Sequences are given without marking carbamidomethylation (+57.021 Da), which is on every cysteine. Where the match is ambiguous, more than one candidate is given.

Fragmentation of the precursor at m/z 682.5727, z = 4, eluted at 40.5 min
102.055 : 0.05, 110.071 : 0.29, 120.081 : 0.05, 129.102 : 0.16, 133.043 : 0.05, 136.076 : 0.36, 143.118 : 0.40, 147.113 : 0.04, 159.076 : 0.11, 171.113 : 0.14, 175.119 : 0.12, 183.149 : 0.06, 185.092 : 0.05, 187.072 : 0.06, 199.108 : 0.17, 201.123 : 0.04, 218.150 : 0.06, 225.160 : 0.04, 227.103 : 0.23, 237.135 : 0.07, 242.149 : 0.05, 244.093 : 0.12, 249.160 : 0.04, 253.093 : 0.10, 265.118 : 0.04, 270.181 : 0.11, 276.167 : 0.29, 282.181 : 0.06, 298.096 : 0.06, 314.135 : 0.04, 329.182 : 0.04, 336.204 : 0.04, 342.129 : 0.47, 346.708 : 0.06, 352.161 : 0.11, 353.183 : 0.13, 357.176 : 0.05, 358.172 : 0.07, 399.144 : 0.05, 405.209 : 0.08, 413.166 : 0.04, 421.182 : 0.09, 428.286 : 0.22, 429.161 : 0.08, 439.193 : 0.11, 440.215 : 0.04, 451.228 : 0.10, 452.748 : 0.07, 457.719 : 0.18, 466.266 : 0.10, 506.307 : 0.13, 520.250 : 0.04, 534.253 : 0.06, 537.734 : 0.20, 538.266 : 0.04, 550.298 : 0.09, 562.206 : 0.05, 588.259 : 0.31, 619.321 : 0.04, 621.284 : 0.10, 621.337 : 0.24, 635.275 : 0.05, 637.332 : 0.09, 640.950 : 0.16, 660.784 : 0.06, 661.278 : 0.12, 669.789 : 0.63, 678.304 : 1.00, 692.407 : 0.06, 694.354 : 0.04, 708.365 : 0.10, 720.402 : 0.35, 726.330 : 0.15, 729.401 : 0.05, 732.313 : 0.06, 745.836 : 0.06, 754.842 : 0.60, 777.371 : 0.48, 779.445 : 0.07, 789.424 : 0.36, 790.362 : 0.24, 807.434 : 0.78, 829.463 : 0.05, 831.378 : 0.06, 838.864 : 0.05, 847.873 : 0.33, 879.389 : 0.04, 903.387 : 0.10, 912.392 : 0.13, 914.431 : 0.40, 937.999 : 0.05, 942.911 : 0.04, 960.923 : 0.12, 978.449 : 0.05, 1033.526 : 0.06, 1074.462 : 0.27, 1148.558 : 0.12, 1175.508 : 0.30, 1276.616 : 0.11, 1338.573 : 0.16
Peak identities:
immonium E	102.055
immonium H	110.071
immonium C(cam)	133.043
immonium Y	136.076
a2	143.118
int. DA-28	159.076
b2	171.113
y1	175.119
int. SP	185.092
int. DA	187.072
int. PE-28	199.108
int. PE	227.103
int. VH	237.135
int. AGL	242.149
int. DAG	244.093
int. HD	253.093
int. YT	265.118
b3	270.181
y2	276.167
int. CH	298.096
int. SPE	314.135
int. VVH	336.204
int. PED	342.129
int. VHD	352.161
int. DAGL	357.176
int. TCH	399.144
y3	405.209
int. PEDA	413.166
int. SPED	429.161
int. HDVS	439.193
int. VVHD	451.228
b9^2+	452.748
y8^2+	457.719
b5	506.307
y4	534.253
y9^2+	537.734
int. YTCH	562.206
y10^2+	588.259
y5	621.284
b6	621.337
y17^3+	640.950
y11-18^2+	660.784
y6-17	661.278
y11^2+	669.789
y6	678.304
a7	692.407
b7	720.402
y12^2+	726.330
y13-18^2+	745.836
y13^2+	754.842
y7	777.371
a8	779.445
b8-18	789.424
y14^2+	790.362
b8	807.434
y15-18^2+	838.864
y15^2+	847.873
y16-18^2+	903.387
y16^2+	912.392
y8	914.431
y17^2+	960.923
b10	1033.526
y9	1074.462
b11	1148.558
y10	1175.508
b13	1276.616
y11	1338.573
Putative IDs:
1) GLVVHDVSPEDAGLYTCHVGSEETR	0.99
Modifications: only the fixed ones
Molecular formula: C115H179N33O42S
Calculated monoisotopic mass: 2726.2606 Da
Protein: Obscurin (OBSCN, Q5VST9)
Position in protein: 2702-2726
Organism: Homo sapiens
Stretches of unproven order: G1-L2, V4-H5

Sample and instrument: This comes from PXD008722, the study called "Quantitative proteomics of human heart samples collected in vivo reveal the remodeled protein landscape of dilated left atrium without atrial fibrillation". In terms of species, the sample is from Homo sapiens. Sample details: material: right atrium biopsy; clinical group: mitral valve regurgitation; fraction: 4. Proteins were cut into peptides with trypsin. Mass spectrometer: Q Exactive. Fragmentation method: HCD.